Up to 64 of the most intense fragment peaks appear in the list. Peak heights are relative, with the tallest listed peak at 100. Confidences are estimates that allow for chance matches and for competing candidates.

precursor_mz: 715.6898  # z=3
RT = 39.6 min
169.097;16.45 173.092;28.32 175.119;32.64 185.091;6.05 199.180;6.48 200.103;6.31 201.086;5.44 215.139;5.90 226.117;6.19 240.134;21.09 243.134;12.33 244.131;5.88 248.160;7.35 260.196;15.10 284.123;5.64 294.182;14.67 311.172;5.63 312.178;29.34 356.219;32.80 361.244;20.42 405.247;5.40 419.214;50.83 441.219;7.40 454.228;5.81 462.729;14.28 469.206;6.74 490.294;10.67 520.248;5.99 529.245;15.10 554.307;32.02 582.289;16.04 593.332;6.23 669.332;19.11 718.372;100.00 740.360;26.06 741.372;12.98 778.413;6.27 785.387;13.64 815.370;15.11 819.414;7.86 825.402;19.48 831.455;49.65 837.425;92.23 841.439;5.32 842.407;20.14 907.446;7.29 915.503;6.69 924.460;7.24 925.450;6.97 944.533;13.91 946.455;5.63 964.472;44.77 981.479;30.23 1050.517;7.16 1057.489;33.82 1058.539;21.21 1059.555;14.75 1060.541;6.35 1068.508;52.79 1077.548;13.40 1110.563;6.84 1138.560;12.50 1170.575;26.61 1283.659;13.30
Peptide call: KLYTSANEGLSGSPADLEHR - firm, 99%
Elemental formula: C91H145N27O33
Share of listed intensity explained: 50%
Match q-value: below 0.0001
Neutral mass: 2144.048 Da
Order taken from the database: K1-Y3, T4-S5, A6-N7
Peak assignments: y1 at 175.119, y2 at 312.178, y3 at 441.219, y4 at 554.307, y5 at 669.332, y6 at 740.360, y7 at 837.425, y7++ at 419.214, y8 at 924.460, y8++ at 462.729, y9 at 981.479, y10 at 1068.508, b3 at 405.247, b5 at 593.332, b7 at 778.413, b8 at 907.446, b8++ at 454.228, b9 at 964.472, b10 at 1077.548, y7-H2O at 819.414, y10-H2O at 1050.517, y11-H2O++ at 582.289, b9-H2O at 946.455, b10-H2O at 1059.555, b10-NH3 at 1060.541, int(PA) at 169.097, int(SP) at 185.091, int(LE-CO) at 215.139, int(LE) at 243.134, int(PAD) at 284.123
Probably co-isolated: TAAQNIIPSSTGAAK, 2+, precursor 715.38. Ions: b2 at 173.092, b3 at 244.131, y8 at 718.372, y9 at 831.455, b14 at 1283.659

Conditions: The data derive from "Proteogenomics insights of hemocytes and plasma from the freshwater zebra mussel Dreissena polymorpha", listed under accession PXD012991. This sample is of Dreissena polymorpha origin. The proteins underwent trypsin digestion. Acquisition instrument: Q Exactive.